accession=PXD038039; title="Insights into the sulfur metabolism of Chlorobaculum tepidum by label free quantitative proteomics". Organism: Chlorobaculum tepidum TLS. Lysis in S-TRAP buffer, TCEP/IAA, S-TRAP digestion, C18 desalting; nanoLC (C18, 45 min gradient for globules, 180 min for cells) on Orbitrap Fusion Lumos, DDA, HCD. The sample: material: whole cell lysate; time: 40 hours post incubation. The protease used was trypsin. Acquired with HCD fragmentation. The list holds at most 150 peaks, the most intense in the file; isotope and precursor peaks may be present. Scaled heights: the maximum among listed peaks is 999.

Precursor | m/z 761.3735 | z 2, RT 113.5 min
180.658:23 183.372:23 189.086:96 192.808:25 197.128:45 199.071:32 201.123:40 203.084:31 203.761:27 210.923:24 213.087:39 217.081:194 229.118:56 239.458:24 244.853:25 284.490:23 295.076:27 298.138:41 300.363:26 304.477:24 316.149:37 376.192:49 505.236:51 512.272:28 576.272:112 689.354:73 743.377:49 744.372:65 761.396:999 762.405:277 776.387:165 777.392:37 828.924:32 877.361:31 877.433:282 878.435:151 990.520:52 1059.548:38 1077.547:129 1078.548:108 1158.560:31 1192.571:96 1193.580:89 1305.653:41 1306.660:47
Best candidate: SEIDSLTSLAENSR, almost certain, 99%
Modified residues: none | Elemental formula: C61H104N18O27 | Calculated monoisotopic mass: 1520.7318 Da | Matched intensity: 51% | From protein: RecBCD enzyme subunit RecC (recC, Q8KDI2) | Position in protein: 570-583 | Precursor neutral mass: 1520.732 Da | Order taken from the database: S1-E2, N12-R14
Marked peaks: 877.43: y8 | 217.08: b2 | 776.39: y7 | 878.44: y8 M+1 | 1077.55: y10 | 576.27: y5 | 1078.55: y10 M+1 | 189.09: a2 | 1192.57: y11 | 1193.58: y11 M+1 | 689.35: y6 | 229.12: int. ID | 990.52: y9 | 505.24: y4 | 376.19: y3 | 1306.66: y12 M+1 | 1305.65: y12 | 298.14: int. IDS-H2O | 201.12: int. SL | 1059.55: y10-H2O | 316.15: int. IDS | 777.39: y7 M+1 | 199.07: b2-H2O